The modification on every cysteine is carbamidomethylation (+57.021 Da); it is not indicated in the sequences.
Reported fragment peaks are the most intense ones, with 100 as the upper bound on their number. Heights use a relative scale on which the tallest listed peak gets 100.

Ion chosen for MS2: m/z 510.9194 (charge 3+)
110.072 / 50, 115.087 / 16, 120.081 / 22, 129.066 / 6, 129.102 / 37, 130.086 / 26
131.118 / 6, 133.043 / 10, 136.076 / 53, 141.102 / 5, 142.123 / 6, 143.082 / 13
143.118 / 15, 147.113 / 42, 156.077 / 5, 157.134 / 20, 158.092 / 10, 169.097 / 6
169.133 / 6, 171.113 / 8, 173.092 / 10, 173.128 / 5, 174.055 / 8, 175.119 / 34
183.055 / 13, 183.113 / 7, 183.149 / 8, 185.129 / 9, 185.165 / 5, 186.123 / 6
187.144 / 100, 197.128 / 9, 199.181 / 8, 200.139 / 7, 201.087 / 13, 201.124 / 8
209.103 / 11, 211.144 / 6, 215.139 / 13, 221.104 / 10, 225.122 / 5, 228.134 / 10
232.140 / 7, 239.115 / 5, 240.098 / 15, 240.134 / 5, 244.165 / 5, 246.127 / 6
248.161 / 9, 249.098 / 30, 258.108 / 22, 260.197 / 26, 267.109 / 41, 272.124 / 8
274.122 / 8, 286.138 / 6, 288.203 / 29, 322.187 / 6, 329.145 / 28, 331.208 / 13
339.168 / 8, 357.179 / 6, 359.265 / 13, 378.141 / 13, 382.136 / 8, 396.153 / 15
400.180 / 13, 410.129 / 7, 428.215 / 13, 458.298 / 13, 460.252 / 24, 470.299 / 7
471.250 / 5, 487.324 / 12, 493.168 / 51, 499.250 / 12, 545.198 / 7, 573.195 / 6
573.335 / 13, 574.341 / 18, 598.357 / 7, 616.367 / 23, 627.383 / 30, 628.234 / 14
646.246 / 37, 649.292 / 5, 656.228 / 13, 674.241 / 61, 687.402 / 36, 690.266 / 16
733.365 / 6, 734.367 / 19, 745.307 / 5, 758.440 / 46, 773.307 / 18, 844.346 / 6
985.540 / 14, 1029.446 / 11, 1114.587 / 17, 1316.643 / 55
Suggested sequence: EHEDYVAAEQVLK
Confidence: 99%
Molecular formula: C67H103N17O24 | Precursor mass error: +0.1 ppm | Bond coverage: 10 of 12 | From protein: Tubulin-specific chaperone A (LOC126910587, A0A9R0DC61) | Protein positions: 90-102 | Species: Spodoptera frugiperda | Precursor neutral mass: 1529.736 Da | Residues the ladder does not order: E1-H2, D4-Y5
Interpreted peaks: {"110.072": "imm(H)", "129.102": "y1-18", "130.086": "y1-17", "136.076": "imm(Y)", "147.113": "y1", "239.115": "a2", "244.165": "y4^2", "249.098": "b2-18", "260.197": "y2", "267.109": "b2", "272.124": "int. AAE", "329.145": "int. AEQ", "339.168": "int. EQV-18", "357.179": "int. EQV", "359.265": "y3", "378.141": "b3-18", "382.136": "int. HED", "396.153": "b3", "400.180": "int. AAEQ", "428.215": "int. AEQV", "470.299": "y4-17", "487.324": "y4", "493.168": "b4-18", "545.198": "int. HEDY", "598.357": "y5-18", "616.367": "y5", "646.246": "a5", "656.228": "b5-18", "674.241": "b5", "687.402": "y6", "758.440": "y7", "773.307": "b6", "844.346": "b7"}

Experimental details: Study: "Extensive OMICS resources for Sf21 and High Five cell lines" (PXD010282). The study covers Spodoptera frugiperda and Trichoplusia ni. Conditions of this sample: strain: Sf21; material: cells; extract: tryptic peptides, high pH reversed-phase prefractionated; method: MaxQuant Andromeda peak list, HCD FTMS. The protease used was trypsin. Peaks come from MaxQuant's processed lists, in which most multiply charged fragments are given as 1+.